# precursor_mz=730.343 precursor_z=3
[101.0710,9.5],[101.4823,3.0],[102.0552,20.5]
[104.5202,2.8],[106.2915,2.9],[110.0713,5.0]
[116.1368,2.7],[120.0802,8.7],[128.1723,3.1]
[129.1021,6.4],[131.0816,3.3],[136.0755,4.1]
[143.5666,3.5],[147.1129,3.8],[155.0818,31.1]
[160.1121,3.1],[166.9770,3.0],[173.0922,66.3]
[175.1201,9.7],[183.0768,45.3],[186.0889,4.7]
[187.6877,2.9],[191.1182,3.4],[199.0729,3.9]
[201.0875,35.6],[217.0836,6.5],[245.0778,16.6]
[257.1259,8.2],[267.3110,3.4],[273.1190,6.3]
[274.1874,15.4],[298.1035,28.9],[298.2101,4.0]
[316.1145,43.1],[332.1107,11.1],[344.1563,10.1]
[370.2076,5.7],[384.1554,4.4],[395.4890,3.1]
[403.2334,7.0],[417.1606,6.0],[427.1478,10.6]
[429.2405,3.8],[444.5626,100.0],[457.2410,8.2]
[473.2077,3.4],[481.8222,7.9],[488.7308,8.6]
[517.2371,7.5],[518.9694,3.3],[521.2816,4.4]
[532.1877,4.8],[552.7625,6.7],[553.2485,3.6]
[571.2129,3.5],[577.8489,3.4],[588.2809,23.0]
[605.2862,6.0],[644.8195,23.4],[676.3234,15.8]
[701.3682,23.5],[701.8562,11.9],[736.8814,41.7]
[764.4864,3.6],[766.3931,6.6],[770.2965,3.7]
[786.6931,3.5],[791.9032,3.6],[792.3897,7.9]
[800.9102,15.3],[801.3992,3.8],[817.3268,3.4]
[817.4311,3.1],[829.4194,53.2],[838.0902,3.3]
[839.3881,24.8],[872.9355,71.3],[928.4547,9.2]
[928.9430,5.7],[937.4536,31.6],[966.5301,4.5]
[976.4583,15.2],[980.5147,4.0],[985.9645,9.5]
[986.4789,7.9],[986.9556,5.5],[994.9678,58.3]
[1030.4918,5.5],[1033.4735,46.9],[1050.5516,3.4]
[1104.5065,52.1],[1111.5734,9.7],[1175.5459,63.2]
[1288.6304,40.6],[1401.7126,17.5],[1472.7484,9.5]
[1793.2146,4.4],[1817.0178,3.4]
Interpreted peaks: 101.07 = immonium Q, 102.06 = a1, 110.07 = immonium H, 136.08 = immonium Y, 173.09 = a2, 175.12 = y1, 183.08 = b2-H2O, 186.09 = int. GQ, 199.07 = int. ES-H2O, 201.09 = b2, 217.08 = int. ES, 245.08 = int. DE, 257.13 = int. GQA, 273.12 = int. SGQ, 274.19 = y2, 298.10 = b3-H2O, 316.11 = b3, 332.11 = int. DES, 344.16 = int. SGQA, 370.21 = int. GQAL, 403.23 = y3, 427.15 = b4-H2O, 488.73 = y8^2, 517.24 = y9^2, 532.19 = b5, 552.76 = y10^2, 588.28 = y11^2, 605.29 = y5, 644.82 = y12^2, 676.32 = y6, 701.37 = y13^2, 736.88 = y14^2, 770.30 = b8-H2O, 791.90 = y15-H2O^2, 792.39 = y15-NH3^2, 800.91 = y15^2, 829.42 = y16^2, 839.39 = y7, 872.94 = y17^2, 928.45 = y18-H2O^2, 928.94 = y18-NH3^2, 937.45 = y18^2, 976.46 = y8, 985.96 = y19-H2O^2, 994.97 = y19^2, 1030.49 = y20^2, 1033.47 = y9, 1104.51 = y10, 1175.55 = y11, 1288.63 = y12, 1401.71 = y13, 1472.75 = y14
Peptide: (ac)-SADESGQALLAAGHYASDEVR
P(correct): 99%
PTMs: acetylation on the N-terminus | Intensity explained: 77% | Protein's organism: Homo sapiens

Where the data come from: In terms of species, the sample is from Homo sapiens. Peptides were generated by digestion with trypsin. These are HCD spectra.